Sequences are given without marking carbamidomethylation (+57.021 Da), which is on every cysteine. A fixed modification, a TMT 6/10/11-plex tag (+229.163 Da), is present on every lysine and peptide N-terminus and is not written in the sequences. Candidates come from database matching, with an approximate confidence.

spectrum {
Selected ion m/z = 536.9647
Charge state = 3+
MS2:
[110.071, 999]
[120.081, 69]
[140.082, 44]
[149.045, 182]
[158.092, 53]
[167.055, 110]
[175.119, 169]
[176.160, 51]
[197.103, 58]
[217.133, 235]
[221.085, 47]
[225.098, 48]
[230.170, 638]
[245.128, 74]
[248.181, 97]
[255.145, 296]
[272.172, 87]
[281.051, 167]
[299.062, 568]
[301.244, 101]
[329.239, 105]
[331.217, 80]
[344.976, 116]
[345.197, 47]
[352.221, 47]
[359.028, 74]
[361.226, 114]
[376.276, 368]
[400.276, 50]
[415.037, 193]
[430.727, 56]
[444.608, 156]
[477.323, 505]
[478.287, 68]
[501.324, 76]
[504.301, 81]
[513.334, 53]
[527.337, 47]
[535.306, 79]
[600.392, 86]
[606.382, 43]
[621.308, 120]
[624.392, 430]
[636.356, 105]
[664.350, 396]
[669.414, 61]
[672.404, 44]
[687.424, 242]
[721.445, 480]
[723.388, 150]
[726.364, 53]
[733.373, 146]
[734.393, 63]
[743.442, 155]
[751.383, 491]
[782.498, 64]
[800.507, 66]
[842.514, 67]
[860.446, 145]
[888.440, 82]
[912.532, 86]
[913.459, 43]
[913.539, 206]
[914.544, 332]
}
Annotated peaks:
110.071  immonium H
120.081  immonium F
197.103  int(SH-CO)
217.133  int(PF-CO)
225.098  int(SH)
230.170  whole tag
245.128  int(PF)
331.217  b1+
352.221  y4-H2O++
361.226  y4++
376.276  y1+
477.323  y2+
478.287  b2+
535.306  b3+
606.382  y3-H2O+
624.392  y3+
636.356  a4+
664.350  b4+
721.445  y4+
723.388  a5+
733.373  b5-H2O+
751.383  b5+
860.446  a6+
888.440  b6+
Match: TFGESHPFTK - 0.99
Chemical formula: C69[13C]8H115N15[15N]2O20 | Error: +0.6 ppm | Bond coverage: 9 of 9 | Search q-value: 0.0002 | Measured neutral mass: 1607.872 Da

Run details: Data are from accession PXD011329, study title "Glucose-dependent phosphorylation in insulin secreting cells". The specimen is from Rattus norvegicus. The sample: strain: INS-1E; material: cell lysate; medium: Krebs-Ringer bicarbonate HEPES buffer; multiplexed conditions: high glucose 16.7 mM and low glucose 2.5 mM at 5, 30 and 60 min. The sample was digested using trypsin. Instrument: LTQ Orbitrap Elite.